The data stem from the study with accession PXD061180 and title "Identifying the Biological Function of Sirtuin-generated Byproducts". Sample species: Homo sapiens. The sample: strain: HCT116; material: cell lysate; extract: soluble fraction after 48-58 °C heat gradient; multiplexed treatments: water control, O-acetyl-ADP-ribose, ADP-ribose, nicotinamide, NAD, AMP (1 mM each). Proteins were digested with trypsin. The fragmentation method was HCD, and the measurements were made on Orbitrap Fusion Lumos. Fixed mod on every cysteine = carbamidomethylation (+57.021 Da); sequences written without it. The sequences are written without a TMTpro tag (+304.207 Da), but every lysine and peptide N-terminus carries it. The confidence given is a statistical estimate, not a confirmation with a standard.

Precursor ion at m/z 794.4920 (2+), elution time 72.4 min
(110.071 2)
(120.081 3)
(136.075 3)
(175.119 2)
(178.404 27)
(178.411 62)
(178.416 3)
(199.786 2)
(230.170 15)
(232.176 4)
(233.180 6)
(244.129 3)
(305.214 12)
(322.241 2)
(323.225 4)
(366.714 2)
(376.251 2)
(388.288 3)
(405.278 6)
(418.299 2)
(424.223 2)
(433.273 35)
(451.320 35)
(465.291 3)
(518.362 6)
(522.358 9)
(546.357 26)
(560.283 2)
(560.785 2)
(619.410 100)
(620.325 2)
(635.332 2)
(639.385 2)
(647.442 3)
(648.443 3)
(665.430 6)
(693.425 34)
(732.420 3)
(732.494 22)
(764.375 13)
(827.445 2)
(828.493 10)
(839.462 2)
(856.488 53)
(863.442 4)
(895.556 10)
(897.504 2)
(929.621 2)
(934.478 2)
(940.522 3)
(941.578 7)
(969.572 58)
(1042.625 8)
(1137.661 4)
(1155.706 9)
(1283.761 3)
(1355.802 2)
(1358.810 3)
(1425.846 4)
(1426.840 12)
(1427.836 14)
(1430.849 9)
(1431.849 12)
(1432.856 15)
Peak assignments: y(1) 451.320 | y(2) 522.358 | y(3) 619.410 | y(4) 732.494 | y(5) 895.556 | y(6) 1042.625 | y(7) 1155.706 | b(1) 433.273 | b(2) 546.357 | b(3) 693.425 | b(4) 856.488 | b(5) 969.572 | b(7) 1137.661 | b(4)-NH3 839.462 | a(1) 405.278 | a(2) 518.362 | a(3) 665.430 | a(4) 828.493 | a(5) 941.578 | internal LFY 424.223 | imm. F 120.081 | imm. Y 136.075 | whole tag 305.214
What it could be:
1) QLFYLPAK (very strong)
Modifications: only the fixed ones; Elemental formula: C65[13C]14H124N12[15N]4O17; Theoretical neutral mass: 1586.9681 Da; Error: +0.8 ppm; Cleavages seen: 7 of 7; Source protein: Mortality factor 4-like protein 1 (MORF4L1, Q9UBU8); Residues: 219-226